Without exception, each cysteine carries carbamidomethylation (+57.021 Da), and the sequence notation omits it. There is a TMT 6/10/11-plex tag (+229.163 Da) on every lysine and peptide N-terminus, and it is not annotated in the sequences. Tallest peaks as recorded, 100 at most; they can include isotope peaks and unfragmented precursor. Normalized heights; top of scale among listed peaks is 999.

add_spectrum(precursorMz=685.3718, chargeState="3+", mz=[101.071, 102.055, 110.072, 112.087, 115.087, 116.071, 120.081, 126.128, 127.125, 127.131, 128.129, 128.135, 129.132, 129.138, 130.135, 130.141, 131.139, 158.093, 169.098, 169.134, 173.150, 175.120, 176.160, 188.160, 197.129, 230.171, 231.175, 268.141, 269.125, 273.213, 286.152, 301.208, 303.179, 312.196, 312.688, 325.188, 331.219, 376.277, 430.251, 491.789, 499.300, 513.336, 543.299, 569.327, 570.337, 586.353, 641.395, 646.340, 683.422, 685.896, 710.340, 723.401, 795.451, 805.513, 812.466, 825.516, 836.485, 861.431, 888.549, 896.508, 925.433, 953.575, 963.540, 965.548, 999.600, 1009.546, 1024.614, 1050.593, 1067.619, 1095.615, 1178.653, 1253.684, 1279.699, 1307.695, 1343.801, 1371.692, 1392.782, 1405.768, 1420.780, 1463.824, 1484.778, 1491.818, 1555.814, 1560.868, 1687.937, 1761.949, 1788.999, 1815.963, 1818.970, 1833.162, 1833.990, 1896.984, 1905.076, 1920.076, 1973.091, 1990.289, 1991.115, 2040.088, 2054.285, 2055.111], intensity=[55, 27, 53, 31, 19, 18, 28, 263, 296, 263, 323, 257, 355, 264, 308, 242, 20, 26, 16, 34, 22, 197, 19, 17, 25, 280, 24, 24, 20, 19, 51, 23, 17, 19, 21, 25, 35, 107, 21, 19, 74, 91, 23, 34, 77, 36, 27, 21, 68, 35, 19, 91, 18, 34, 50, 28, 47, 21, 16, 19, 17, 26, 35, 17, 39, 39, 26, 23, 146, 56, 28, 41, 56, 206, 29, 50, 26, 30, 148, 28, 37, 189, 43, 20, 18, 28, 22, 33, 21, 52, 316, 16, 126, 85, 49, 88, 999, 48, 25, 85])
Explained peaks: y1 at 175.120, y2 at 303.179, y4 at 499.300, y5 at 570.337, y6 at 683.422, y7 at 812.466, b1 at 301.208, b2 at 430.251, b3 at 586.353, b8 at 1095.615, b10 at 1371.692, b11 at 1484.778, b12 at 1555.814, y1-NH3 at 158.093, y2-NH3 at 286.152, y9-CH4SO at 1009.546, y14-CH4SO at 1560.868, b3-NH3 at 569.327, b5-NH3 at 723.401, b6-NH3 at 836.485, b9-CH4SO at 1178.653, b10-CH4SO at 1307.695, b11-CH4SO at 1420.780, b12-CH4SO at 1491.818, b14-CH4SO at 1687.937, a1 at 273.213, a8 at 1067.619, immonium Q at 101.071, immonium E at 102.055, immonium R-NH3 at 112.087, tag ion at 230.171, tag reporter at 126.128, tag reporter at 127.125, tag reporter at 127.131, tag reporter at 128.129, tag reporter at 128.135, tag reporter at 129.132, tag reporter at 129.138, tag reporter at 130.135, tag reporter at 130.141, tag reporter at 131.139, tag ion isotope at 231.175
Interpretation: AERPGLQNM[Oxidation]ELAPVQR
Conf.: 99%
PTMs: oxidation on M9
Elemental formula: C84[13C]4H149N26[15N]O27S
Error: -0.3 ppm
Explained intensity: 60%
Bonds covered: 10 of 15
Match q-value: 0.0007
Source protein: LLGL scribble cell polarity complex component 2 (LLGL2, Q6P1M3)
Residues: 683-698
Organism: Homo sapiens
Stretches of unproven order: P4-N8, P13-V14

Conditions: The sample was prepared from Homo sapiens. Experimental condition: strain: iPSC line with NKX2-1 GFP and SFTPC tdTomato reporters; material: iPSC-derived alveolar epithelial type 2 cells; genotype: doxycycline-inducible KRAS G12D in AAVS1; extract: whole proteome; tmt mix: doxycycline vs vehicle. Digestion: trypsin. Instrument: Q Exactive HF-X. The software merged each recognised isotope cluster into one peak at charge 1.